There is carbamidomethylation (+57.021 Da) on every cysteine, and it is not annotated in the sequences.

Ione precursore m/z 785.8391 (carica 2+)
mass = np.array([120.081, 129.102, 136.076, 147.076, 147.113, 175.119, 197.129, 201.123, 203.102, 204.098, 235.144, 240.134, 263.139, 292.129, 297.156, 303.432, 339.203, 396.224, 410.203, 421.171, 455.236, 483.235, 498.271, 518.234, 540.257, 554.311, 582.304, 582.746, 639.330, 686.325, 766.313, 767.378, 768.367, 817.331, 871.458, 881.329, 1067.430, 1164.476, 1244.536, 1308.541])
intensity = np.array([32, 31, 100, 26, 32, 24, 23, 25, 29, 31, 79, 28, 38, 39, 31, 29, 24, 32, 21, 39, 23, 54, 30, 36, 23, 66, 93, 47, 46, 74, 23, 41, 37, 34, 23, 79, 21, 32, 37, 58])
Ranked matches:
1) VYSGPSVDEEEGM[+15.9949]R, very likely
Mods: oxidation on M13
Calculated mass: 1569.6617 Da
Precursor mass error: +1.2 ppm
Cleavages seen: 5 of 13
Stretches of unproven order: V1-Y2, S3-G4, S6-V7, D8-M13
Fragment annotation:
Y immonium: 136.076
y1: 175.119
a2: 235.144
b2: 263.139
y10^2: 582.746
y7-CH4SO: 817.331
y7: 881.329
y9: 1067.430
y10: 1164.476
y12-CH4SO: 1244.536
y12: 1308.541

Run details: Peptides were generated by digestion with trypsin. Note that fragmentation was by HCD.